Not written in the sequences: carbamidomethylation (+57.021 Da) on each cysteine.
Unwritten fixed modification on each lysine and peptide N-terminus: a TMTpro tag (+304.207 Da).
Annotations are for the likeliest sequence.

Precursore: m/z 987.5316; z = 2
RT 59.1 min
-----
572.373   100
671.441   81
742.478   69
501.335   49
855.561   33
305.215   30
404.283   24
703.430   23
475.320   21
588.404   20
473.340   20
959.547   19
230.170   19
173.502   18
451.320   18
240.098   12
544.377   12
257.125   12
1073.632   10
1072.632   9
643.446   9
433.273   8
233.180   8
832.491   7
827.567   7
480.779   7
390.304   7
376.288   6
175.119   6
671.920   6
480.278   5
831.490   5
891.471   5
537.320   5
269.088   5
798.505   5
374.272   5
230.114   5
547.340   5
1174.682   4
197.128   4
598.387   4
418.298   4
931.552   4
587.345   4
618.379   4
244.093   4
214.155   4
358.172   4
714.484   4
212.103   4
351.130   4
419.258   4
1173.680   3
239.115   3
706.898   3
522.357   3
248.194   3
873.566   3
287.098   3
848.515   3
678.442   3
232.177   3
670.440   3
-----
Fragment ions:
404.283: b_1 +V
475.320: b_2 +A
588.404: b_3 +I
703.430: b_4 +D
831.490: b_5 +Q
959.547: b_6 +Q
1072.632: b_7 +L
1173.680: b_8 +T
287.098: y_3-17
376.288: a_1
931.552: a_6
305.215: tag ion
1073.632: b_7 13C
1174.682: b_8 13C
Best candidate: VAIDQQLTQQQLNGN
ID confidence: 99%
Error: -0.8 ppm; Intensity explained: 23%; Observed mass: 1973.049 Da

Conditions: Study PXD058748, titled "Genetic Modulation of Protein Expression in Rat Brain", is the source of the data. In terms of species, the sample is from Rattus norvegicus. The sample: material: whole brain. The sample was digested using trypsin. Measured on Orbitrap Fusion (HCD).